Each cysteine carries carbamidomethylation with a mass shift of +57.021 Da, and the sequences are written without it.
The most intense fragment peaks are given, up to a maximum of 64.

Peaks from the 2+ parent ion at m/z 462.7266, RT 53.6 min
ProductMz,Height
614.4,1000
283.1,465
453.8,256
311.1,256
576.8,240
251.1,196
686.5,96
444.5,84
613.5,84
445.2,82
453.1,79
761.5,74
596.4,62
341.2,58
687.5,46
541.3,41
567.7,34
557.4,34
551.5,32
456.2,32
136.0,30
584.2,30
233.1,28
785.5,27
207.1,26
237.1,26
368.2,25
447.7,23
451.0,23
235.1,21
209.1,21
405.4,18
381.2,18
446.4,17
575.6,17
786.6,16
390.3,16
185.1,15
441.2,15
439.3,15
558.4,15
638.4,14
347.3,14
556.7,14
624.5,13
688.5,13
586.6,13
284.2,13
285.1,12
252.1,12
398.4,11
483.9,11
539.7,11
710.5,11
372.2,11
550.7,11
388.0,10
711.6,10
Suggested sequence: YFGTDGVR[Label:13C(6)15N(4)]
Posterior probability: 99%
Other candidates: none in contention
Theoretical neutral mass: 923.4377 Da; Error: +1.1 ppm; Matched intensity: 58%; Cleavages seen: 5 of 7; Neutral mass: 923.439 Da; Order taken from the database: G6-R8
Explained peaks: 614.4 [y6], 283.1 [a2], 453.8 [precursor-H2O 2+], 311.1 [b2], 761.5 [y7], 596.4 [y6-H2O], 341.2 [y3], 456.2 [y4], 584.2 [b5], 368.2 [b3]

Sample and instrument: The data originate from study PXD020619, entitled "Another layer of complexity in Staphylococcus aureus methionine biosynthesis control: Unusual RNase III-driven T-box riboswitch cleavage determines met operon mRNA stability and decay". Sample source (organism): Staphylococcus aureus subsp. aureus str. Newman. Digest: trypsin. Fragment ions were generated by CID. Low-resolution MS/MS; allow 0.5 m/z on fragment masses.